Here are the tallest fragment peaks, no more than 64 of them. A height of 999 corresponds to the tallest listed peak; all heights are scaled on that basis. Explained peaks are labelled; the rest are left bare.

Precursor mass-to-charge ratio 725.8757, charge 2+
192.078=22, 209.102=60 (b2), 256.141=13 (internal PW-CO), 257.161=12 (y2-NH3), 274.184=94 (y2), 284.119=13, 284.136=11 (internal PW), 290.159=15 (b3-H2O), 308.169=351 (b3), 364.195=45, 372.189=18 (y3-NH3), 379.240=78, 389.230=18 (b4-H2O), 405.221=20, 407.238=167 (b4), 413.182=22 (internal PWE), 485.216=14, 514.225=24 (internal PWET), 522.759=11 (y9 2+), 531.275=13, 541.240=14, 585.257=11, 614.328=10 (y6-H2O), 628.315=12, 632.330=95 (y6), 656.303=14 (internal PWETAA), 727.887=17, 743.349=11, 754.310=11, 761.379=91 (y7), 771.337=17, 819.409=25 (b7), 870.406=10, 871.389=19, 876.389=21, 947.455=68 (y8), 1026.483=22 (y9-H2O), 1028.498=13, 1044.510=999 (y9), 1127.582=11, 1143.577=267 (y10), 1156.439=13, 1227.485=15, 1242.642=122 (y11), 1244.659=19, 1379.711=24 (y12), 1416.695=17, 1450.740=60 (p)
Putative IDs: {"AHVVPWETAADVR": 0.99}
Modifications: none
Monoisotopic mass: 1449.7365 Da
Precursor mass error: +0.3 ppm
From protein: Phosphoethanolamine/phosphocholine phosphatase (Phospho1, Q8R2H9)
Species: Mus musculus
Precursor neutral mass: 1449.737 Da

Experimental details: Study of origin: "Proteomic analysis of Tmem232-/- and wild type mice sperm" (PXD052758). The biological source of the sample is Mus musculus. Digestion enzyme: trypsin. MS instrument: timsTOF Pro. The software merged each recognised isotope cluster into one peak at charge 1.